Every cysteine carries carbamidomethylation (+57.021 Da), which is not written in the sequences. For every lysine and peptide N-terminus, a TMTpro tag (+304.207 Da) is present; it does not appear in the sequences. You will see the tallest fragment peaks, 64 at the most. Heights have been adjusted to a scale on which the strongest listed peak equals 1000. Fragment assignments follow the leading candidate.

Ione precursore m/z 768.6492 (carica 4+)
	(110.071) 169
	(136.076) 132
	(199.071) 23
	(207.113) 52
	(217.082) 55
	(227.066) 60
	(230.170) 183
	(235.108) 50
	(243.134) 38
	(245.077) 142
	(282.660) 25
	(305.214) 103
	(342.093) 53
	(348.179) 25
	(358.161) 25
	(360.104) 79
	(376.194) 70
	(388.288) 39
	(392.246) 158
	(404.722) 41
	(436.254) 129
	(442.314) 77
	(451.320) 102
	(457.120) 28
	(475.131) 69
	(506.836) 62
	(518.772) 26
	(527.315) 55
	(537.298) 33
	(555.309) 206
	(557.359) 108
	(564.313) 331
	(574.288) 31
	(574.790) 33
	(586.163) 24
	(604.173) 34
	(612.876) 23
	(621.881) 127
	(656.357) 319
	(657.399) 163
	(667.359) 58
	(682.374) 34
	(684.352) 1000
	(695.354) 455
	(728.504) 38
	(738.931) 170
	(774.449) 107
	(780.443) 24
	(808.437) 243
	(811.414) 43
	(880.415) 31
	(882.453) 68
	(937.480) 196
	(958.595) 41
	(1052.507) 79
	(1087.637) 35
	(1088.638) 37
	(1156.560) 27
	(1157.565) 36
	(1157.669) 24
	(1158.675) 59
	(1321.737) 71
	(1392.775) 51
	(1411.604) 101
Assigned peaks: immonium Y (136.076) | int(AY-CO) (207.113) | int(ED-CO) (217.082) | int(ED-H2O) (227.066) | int(AY) (235.108) | int(LE) (243.134) | int(ED) (245.077) | cleaved tag (305.214) | int(DED-H2O) (342.093) | int(LED) (358.161) | int(DED) (360.104) | b1 (436.254) | y2++ (442.314) | y1 (451.320) | int(DEDD) (475.131) | y3++ (506.836) | y4++ (557.359) | b2 (564.313) | y5-H2O++ (612.876) | y5++ (621.881) | y6++ (657.399) | a3 (667.359) | b3 (695.354) | y7++ (738.931) | y8++ (774.449) | a4 (780.443) | b4 (808.437) | b5 (937.480) | b6 (1052.507) | b9 (1411.604)
Interpretation: MQMLEDEDDLAYAETEKK
Posterior probability: 0.99
Formula: C114[13C]21H218N24[15N]6O45S2
Calculated mass: 3070.5660 Da
Precursor error: +0.5 ppm
Explained intensity: 52%
Bonds covered: 15 of 17
Protein's organism: Homo sapiens
Residues whose order the peaks leave open: E7-D9
Likely also present: YVDEAHQYILEFDGGSR, charge 3, m/z 768.38; its peaks: y4 (376.194) | b3 (682.374) | b4 (811.414) | y8 (880.415) | b5 (882.453) | y10 (1156.560)

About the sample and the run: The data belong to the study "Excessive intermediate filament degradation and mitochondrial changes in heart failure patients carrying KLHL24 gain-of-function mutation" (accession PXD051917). Sample: Homo sapiens. Digestion enzyme: trypsin. Precursors were fragmented using HCD; instrument: Orbitrap Exploris 480.